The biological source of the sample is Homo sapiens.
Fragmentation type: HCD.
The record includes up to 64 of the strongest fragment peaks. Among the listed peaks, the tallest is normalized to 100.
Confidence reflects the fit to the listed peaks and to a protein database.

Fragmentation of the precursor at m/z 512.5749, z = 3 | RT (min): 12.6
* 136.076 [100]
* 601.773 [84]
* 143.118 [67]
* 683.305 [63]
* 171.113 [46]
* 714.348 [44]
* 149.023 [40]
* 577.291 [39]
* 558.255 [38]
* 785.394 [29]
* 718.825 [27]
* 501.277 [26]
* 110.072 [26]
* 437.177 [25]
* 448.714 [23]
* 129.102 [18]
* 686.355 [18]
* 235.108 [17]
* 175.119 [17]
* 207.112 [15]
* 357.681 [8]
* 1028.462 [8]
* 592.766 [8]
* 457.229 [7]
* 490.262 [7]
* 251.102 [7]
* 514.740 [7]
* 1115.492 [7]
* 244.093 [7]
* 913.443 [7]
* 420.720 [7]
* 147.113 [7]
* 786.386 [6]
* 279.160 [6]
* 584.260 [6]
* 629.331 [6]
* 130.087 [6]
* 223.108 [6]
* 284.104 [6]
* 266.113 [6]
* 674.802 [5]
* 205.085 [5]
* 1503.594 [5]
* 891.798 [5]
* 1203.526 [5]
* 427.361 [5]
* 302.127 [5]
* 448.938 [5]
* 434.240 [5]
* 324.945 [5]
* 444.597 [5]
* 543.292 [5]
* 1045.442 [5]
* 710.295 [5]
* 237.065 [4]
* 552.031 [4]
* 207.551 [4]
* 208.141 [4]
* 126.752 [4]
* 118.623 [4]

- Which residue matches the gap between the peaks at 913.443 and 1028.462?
  The step is 115.019; aspartate (D) has residue mass 115.027 and matches it.

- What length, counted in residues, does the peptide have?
  Residues: 14.

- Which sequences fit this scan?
  1. VAYSSDQAHSSVER (99%)

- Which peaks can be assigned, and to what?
  - y1, 175.119
- y4, 490.262
- y5, 577.291
- y6, 714.348
- y6++, 357.681
- y7, 785.394
- y8, 913.443
- y8++, 457.229
- y9, 1028.462
- y9++, 514.740
- y10, 1115.492
- y10++, 558.255
- y11++, 601.773
- y12++, 683.305
- y13++, 718.825
- b2, 171.113
- y8-NH3++, 448.714
- y11-H2O++, 592.766
- a2, 143.118
- int(AY-CO), 207.112
- int(YS-CO), 223.108
- int(AY), 235.108
- int(DQ), 244.093
- int(YS), 251.102
- Imm-H, 110.072
- Imm-Y, 136.076

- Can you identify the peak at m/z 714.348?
  m/z: 714.348 | Ion: y6 | Description: the last 6 residues (HSSVER), charge 1+

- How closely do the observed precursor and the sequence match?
  The calculated m/z is 512.5743, so the error is +1.1 ppm.

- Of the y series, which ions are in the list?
  y1, y4, y5, y6, y7, y8, y9, y10, y11, y12 and y13.